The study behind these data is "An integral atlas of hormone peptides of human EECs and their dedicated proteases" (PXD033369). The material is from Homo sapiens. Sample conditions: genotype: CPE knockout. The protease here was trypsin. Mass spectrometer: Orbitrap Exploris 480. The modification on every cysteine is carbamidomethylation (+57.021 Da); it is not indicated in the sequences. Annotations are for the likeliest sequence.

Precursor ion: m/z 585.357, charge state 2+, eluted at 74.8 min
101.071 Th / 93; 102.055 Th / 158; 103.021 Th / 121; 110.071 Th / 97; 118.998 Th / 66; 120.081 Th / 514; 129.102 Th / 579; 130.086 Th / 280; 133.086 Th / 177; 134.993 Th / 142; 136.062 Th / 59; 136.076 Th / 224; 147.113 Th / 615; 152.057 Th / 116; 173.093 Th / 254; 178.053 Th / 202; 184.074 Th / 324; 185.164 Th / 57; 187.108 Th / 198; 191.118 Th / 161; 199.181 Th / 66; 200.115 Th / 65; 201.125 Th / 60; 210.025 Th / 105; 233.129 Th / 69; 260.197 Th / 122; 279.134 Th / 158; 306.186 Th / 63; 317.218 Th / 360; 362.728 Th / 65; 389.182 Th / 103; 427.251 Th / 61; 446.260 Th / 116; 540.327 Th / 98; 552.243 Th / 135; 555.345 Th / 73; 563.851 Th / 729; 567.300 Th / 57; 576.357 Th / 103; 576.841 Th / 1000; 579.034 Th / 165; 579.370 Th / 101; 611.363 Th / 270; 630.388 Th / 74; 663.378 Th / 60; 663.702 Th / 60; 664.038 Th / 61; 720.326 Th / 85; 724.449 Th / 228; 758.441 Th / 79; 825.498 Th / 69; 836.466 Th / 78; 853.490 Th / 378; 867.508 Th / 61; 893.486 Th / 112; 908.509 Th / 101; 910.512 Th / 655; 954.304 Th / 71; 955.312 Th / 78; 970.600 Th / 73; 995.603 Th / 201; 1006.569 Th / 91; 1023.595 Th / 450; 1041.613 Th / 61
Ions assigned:
147.11  y1
260.20  y2
317.22  y3
446.26  y4
630.39  y6
758.44  y7
970.60  y9
200.12  b1
540.33  b4
611.36  b5
306.19  b5^2
724.45  b6
362.73  b6^2
853.49  b7
427.25  b7^2
910.51  b8
1023.60  b9
129.10  y1-18
130.09  y1-17
836.47  b7-17
893.49  b8-17
1006.57  b9-17
825.50  a7
995.60  a9
576.84  parent-17^2
101.07  imm. Q
102.06  imm. E
Potential peptides:
- [Carbamyl]-RVLQALEGLK (prob. 85%)
Modified residues: carbamylation on the N-terminus | Chemical formula: C51H92N16O15 | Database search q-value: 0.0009 | Protein match: Small ribosomal subunit protein eS19 (RPS19, P39019) | Protein's organism: Homo sapiens | Measured neutral mass: 1168.699 Da | Order not fixed by the main ion series: V2-L3